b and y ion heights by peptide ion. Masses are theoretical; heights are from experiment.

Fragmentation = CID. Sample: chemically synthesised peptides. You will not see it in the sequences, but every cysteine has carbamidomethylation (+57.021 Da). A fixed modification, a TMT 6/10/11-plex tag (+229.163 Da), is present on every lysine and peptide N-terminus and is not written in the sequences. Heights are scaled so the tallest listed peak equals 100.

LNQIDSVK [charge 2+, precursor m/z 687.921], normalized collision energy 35
343.254	12	b1
376.276	21	y1
457.297	12	b2
459.777	12	y6++
475.344	7	y2
516.798	2	y7++
562.376	100	y3
585.356	69	b3
677.403	22	y4
698.440	10	b4
790.487	12	y5
813.467	89	b5
900.499	14	b6
918.546	7	y6
999.567	12	b7
1032.589	27	y7

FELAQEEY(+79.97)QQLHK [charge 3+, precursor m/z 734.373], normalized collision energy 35
257.171	18	y2++
313.713	9	y3++
376.276	69	y1
377.239	21	b1
441.772	5	y5++
506.281	19	b2
513.335	100	y2
563.286	22	y6++
619.365	30	b3
626.419	49	y3
627.808	26	y7++
690.402	46	b4
692.329	15	y8++
754.477	12	y4
756.358	24	y9++
791.877	17	y10++
818.461	38	b5
848.419	16	y11++
882.536	9	y5
912.940	19	y12++
947.504	34	b6
1076.546	36	b7
1125.566	4	y6
1254.608	2	y7
1319.576	14	b8
1447.634	8	b9
1575.693	4	b10
1688.777	7	b11

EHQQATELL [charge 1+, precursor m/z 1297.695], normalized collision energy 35
496.272	9	b2
624.330	17	b3
752.389	25	b4
802.430	1	y7
823.426	27	b5
924.474	15	b6
939.489	14	y8
1053.516	85	b7
1166.600	100	b8

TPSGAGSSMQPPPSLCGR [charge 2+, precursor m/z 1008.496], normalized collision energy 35
331.218	7	b1
392.171	1	y3
505.255	1	y4
515.303	2	b3
572.324	2	b4
592.287	2	y5
615.292	2	y11++
643.361	5	b5
689.340	5	y6
700.383	3	b6
786.393	18	y7
787.415	8	b7
843.390	10	y17++
874.447	7	b8
883.445	100	y8
1011.504	1	y9
1133.546	64	b10
1142.545	4	y10
1229.577	5	y11
1230.599	5	b11
1316.609	3	y12
1373.630	10	y13
1444.667	2	y14
1501.689	4	y15
1588.721	2	y16
1624.820	1	b15
1685.773	29	y17
1841.872	2	b17

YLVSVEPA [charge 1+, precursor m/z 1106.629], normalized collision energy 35
393.234	3	b1
506.318	7	b2
605.386	13	b3
692.418	12	b4
791.486	18	b5
920.529	100	b6
1017.582	3	b7